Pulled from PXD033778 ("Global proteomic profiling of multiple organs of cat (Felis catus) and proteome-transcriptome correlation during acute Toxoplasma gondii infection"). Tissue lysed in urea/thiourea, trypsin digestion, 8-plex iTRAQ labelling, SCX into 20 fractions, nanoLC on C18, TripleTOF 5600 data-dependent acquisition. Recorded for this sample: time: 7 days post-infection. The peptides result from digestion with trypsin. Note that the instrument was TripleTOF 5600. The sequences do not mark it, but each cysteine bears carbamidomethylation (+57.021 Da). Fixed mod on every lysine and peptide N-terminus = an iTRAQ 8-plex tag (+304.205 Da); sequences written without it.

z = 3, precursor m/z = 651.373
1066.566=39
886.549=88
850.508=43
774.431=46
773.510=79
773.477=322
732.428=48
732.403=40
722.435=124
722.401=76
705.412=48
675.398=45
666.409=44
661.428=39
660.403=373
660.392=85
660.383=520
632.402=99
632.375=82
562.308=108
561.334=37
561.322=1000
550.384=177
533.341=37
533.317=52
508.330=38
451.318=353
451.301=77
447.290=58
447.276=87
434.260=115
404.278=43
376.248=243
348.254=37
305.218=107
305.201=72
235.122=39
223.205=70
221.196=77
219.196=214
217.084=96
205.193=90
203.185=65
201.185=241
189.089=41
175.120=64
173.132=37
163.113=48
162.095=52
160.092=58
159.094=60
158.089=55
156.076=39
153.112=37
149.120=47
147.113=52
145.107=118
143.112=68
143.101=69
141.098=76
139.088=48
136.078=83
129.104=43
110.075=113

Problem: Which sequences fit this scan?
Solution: AANVLLSEQGDVK
Reliability: 99%

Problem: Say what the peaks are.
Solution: a1 (348.254), b1 (376.248), b2 (447.290), y1 (451.318), a3 (533.341), y2 (550.384), b3 (561.334), a4 (632.402), b4 (660.403), y4-NH3 (705.412), y4 (722.435), b5 (773.477), y5 (850.508), b6 (886.549), y7 (1066.566)